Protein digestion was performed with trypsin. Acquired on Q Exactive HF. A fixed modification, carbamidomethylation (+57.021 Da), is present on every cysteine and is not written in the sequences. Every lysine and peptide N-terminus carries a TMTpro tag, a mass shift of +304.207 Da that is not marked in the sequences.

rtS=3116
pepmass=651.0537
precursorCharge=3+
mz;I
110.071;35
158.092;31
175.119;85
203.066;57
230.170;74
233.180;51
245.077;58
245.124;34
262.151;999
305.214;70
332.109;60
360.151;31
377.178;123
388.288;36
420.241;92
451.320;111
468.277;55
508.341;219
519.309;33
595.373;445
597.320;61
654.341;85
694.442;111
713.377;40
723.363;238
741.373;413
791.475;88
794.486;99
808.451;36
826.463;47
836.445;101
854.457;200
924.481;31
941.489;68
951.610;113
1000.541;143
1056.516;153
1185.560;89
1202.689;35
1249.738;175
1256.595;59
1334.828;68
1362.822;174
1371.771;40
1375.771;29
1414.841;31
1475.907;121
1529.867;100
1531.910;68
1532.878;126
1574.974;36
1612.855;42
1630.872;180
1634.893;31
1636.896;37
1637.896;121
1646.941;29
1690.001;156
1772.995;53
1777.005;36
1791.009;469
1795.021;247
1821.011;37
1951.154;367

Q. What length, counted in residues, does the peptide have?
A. Number of residues: 12.

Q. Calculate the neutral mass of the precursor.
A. 1950.139 Da. Working: subtract the proton mass 1.00728 from the m/z, then multiply by 3.

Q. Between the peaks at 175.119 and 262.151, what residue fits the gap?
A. A gap of 87.032 fits serine (S), residue mass 87.032.

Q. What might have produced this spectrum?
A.
1) DVKPSNILVN[Deamidated]SR - 0.99

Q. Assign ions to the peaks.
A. 262.151: y2, 1951.154: parent, 1249.738: b6, 1362.822: b7, 1690.001: b10, 1000.541: y9, 377.178: y3, 1475.907: b8, 951.610: b3, 420.241: b1, 175.119: y1, 305.214: tag ion, 1531.910: y11, 1334.828: a7, 1574.974: b9, 245.124: y2-NH3, 519.309: b2, 360.151: y3-NH3, 158.092: y1-NH3, 1414.841: y10-H2O

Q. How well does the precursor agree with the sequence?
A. Calc. m/z 651.0538, error -0.1 ppm.

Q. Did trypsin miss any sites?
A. None.

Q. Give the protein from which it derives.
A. Dual specificity mitogen-activated protein kinase kinase 1 (Map2k1, Q01986), residues 190 to 201; the same sequence is also encoded elsewhere (other genes: 1).

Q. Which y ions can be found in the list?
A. y1, y2, y3, y9 and y11.